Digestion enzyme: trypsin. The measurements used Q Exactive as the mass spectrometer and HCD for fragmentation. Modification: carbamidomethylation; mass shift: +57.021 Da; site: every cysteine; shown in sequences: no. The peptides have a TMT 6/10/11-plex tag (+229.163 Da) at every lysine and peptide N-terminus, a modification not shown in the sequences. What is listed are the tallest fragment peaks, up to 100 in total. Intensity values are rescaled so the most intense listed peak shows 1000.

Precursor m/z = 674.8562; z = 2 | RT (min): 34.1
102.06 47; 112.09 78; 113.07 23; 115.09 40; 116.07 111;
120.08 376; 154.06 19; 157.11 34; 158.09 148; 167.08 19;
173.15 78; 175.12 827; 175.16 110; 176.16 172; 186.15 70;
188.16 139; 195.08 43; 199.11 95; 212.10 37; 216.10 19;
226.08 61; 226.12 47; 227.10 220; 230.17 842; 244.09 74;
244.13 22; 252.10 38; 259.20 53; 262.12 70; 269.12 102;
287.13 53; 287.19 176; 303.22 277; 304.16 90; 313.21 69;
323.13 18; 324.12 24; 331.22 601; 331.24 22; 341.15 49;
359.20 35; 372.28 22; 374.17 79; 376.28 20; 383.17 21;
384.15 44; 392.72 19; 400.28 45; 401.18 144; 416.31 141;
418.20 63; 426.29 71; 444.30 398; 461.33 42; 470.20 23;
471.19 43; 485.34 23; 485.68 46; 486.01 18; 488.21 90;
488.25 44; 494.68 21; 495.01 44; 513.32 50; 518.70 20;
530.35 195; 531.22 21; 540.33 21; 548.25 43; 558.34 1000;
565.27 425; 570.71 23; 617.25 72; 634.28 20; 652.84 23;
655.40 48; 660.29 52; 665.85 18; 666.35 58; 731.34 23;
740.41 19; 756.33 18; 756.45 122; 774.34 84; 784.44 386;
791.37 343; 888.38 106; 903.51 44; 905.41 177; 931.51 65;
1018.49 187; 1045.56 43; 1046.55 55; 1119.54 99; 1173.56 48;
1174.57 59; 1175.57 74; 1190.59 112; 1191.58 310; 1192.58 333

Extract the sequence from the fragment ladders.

The uncharged mass of the precursor at m/z 674.8562 (2+) is 1347.698 Da.

In the y series, reading runs from the C-terminus and begins at water plus a proton (19.018):
y1 175.12: +156.10 = R
y2 304.16: +129.04 = E
y3 418.20: +114.04 = N
y4 565.27: +147.07 = F
y6 791.37: +226.10 = a gap that could be E + P
y7 905.41: +114.04 = N
y8 1018.49: +113.08 = L/I
From the last y ion to the whole peptide (MH+): 330.22 = T with the terminal +229.16

b series | from N-terminus | start H+ (1.007):
b1 331.22: +330.21 = T with the terminal +229.16
b2 444.30: +113.08 = L/I
b3 558.34: +114.04 = N
b4 655.40: +97.06 = P
b5 784.44: +129.04 = E
b6 931.51: +147.07 = F
b7 1045.56: +114.05 = N
MH+ minus water minus the last b ion: 285.13 = a gap that could be E + R, or V + W

Spectrum assigned to TLNPEFNER (calc. 1347.699 Da). The mass differences alone cannot distinguish L from I.

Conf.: 99%
Fragment ions: 558.34 -> b3 | 230.17 -> cleaved tag | 175.12 -> y1 | 331.22 -> b1 | 565.27 -> y4 | 444.30 -> b2 | 784.44 -> b5 | 120.08 -> immonium F | 791.37 -> y6 | 303.22 -> a1 | 227.10 -> int PE | 530.35 -> a3 | 1018.49 -> y8 | 905.41 -> y7 | 158.09 -> y1-NH3 | 401.18 -> y3-NH3 | 416.31 -> a2 | 756.45 -> a5 | 888.38 -> y7-NH3 | 199.11 -> int PE-CO | 304.16 -> y2 | 488.21 -> int NPEF | 774.34 -> y6-NH3 | 374.17 -> int PEF | 112.09 -> immonium R-NH3 | 244.09 -> int NE | 617.25 -> int PEFNE | 426.29 -> b2-H2O | 262.12 -> int FN | 931.51 -> b6 | 418.20 -> y3 | 226.08 -> int NE-H2O | 666.35 -> p-NH3^2 | 1046.55 -> b7+i | 287.13 -> y2-NH3 | 341.15 -> int NPE | 655.40 -> b4 | 102.06 -> immonium E | 903.51 -> a6 | 1045.56 -> b7 | 548.25 -> y4-NH3 | 212.10 -> int NP | 157.11 -> y1-H2O | 540.33 -> b3-H2O | 216.10 -> int NE-CO | 323.13 -> int NPE-H2O | 665.85 -> p-H2O^2